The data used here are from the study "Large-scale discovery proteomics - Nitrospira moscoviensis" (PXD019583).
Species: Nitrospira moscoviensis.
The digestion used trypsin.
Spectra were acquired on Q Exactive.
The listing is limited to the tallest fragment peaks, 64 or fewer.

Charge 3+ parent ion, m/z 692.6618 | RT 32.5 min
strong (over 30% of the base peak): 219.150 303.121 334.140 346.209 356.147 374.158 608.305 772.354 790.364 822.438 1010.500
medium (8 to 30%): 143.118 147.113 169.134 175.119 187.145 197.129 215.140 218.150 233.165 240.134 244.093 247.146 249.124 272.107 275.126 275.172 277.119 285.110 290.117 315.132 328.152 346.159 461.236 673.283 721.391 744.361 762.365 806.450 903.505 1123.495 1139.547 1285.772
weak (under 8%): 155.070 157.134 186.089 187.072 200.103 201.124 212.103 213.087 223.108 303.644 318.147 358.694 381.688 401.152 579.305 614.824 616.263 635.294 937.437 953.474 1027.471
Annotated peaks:
| m/z | ion |
|---|---|
| 147.113 | y1+ |
| 218.150 | y2+ |
| 275.172 | y3+ |
| 346.209 | y4+ |
| 461.236 | y5+ |
| 608.305 | y6+ |
| 721.391 | y7+ |
| 822.438 | y8+ |
| 953.474 | y9+ |
| 1010.500 | y10+ |
| 1139.547 | y11+ |
| 303.121 | b2+ |
| 374.158 | b3+ |
| 790.364 | b7+ |
| 937.437 | b8+ |
| 1123.495 | b10+ |
| 201.124 | y2-NH3+ |
| 635.294 | y12-NH3++ |
| 285.110 | b2-H2O+ |
| 356.147 | b3-H2O+ |
| 616.263 | b5-H2O+ |
| 673.283 | b6-H2O+ |
| 772.354 | b7-H2O+ |
| 275.126 | a2+ |
| 346.159 | a3+ |
| 762.365 | a7+ |
| 187.072 | internal EG |
| 187.145 | internal TI-CO |
| 197.129 | internal TI-H2O |
| 200.103 | internal AGA |
| 215.140 | internal TI |
| 219.150 | internal VF-CO |
| 244.093 | internal DAG |
| 247.146 | internal VF |
| 249.124 | internal FE-CO |
| 272.107 | internal GMT-H2O |
| 277.119 | internal FE |
| 290.117 | internal GMT |
| 315.132 | internal DAGA |
| 318.147 | internal PYG |
| 334.140 | internal FEG |
Suggested sequence: [Formyl]-HHAPYGVFEGMTIFDAGAK
Chance of being right: 0.90
Molecular formula: C95H134N24O27S | Observed mass: 2074.964 Da